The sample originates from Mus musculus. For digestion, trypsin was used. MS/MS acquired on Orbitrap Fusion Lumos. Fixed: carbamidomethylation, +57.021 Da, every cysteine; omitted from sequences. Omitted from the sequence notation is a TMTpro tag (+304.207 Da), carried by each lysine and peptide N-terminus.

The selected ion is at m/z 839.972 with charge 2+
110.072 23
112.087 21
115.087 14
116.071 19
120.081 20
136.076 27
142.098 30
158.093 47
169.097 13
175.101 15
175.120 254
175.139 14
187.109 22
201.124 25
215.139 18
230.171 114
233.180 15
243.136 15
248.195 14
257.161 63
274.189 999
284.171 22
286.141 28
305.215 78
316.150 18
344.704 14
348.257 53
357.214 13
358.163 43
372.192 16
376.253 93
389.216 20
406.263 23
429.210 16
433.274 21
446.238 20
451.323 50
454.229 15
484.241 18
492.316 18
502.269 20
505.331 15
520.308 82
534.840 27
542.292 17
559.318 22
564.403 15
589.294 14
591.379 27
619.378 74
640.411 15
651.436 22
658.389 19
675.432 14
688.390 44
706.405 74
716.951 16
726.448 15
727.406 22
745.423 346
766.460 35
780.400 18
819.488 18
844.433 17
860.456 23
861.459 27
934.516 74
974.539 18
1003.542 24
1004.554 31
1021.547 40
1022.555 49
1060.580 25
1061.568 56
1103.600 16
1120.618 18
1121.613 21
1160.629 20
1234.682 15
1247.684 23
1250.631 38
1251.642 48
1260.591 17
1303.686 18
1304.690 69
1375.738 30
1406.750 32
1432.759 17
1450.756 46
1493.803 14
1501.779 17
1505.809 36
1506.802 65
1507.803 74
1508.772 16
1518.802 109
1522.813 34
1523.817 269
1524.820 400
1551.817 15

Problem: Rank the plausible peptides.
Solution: AGSVSLDSVLGDVR, firm, 99%

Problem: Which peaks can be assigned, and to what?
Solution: 112.09 = immonium R-NH3, 158.09 = y1-NH3, 169.10 = int(SV-H2O), 175.12 = y1, 187.11 = int(SV), 201.12 = int(SL), 257.16 = y2-NH3, 274.19 = y2, 286.14 = int(LGD), 305.22 = tag ion, 316.15 = int(SLD), 348.26 = a1, 357.21 = int(SVLG), 372.19 = y3-NH3, 376.25 = b1, 389.22 = y3, 429.21 = y4-NH3, 433.27 = b2, 446.24 = y4, 492.32 = a3, 520.31 = b3, 542.29 = y5-NH3, 559.32 = y5, 591.38 = a4, 619.38 = b4, 658.39 = y6, 688.39 = b5-H2O, 706.41 = b5, 727.41 = y7-H2O, 745.42 = y7, 819.49 = b6, 860.46 = y8, 934.52 = b7, 1003.54 = b8-H2O, 1021.55 = b8, 1022.56 = b8 isotope, 1060.58 = y10, 1120.62 = b9, 1121.61 = b9 isotope, 1303.69 = y13

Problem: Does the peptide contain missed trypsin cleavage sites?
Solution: No missed cleavages.